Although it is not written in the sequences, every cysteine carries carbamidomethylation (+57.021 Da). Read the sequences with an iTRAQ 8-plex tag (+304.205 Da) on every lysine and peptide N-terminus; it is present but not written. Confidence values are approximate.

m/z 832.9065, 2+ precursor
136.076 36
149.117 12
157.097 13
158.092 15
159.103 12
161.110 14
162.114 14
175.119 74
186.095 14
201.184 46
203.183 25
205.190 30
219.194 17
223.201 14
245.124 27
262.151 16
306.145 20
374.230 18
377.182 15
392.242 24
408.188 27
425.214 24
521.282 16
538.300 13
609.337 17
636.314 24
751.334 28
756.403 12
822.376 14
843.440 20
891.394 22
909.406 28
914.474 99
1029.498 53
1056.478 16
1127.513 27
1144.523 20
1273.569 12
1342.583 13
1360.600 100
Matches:
- SEDDASFAIYSR (confidence 99%)
Modified residues: only the fixed ones
Molecular formula: C65[13C]7H109N18[15N]O26
Calculated monoisotopic mass: 1663.7996 Da
Matched intensity: 67%
Backbone bonds with an ion: 11 of 11
Source protein: Uncharacterized protein (PTTT1_LOCUS37396, A0A8J9SS78)
Organism: Phaeodactylum tricornutum
Fragment matches: 175.12 (y1) | 262.15 (y2) | 425.21 (y3) | 538.30 (y4) | 609.34 (y5) | 756.40 (y6) | 843.44 (y7) | 914.47 (y8) | 1029.50 (y9) | 1144.52 (y10) | 1273.57 (y11) | 392.24 (b1) | 521.28 (b2) | 636.31 (b3) | 751.33 (b4) | 822.38 (b5) | 909.41 (b6) | 1056.48 (b7) | 1127.51 (b8) | 158.09 (y1-NH3) | 245.12 (y2-NH3) | 408.19 (y3-NH3) | 891.39 (b6-H2O) | 306.15 (ASF internal) | 377.18 (ASFA internal) | 136.08 (imm(Y))

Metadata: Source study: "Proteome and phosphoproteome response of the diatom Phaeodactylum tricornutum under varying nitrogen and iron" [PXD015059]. Species: Phaeodactylum tricornutum. Sample conditions: material: cells. For digestion, trypsin was used. Measured on LTQ Orbitrap Velos.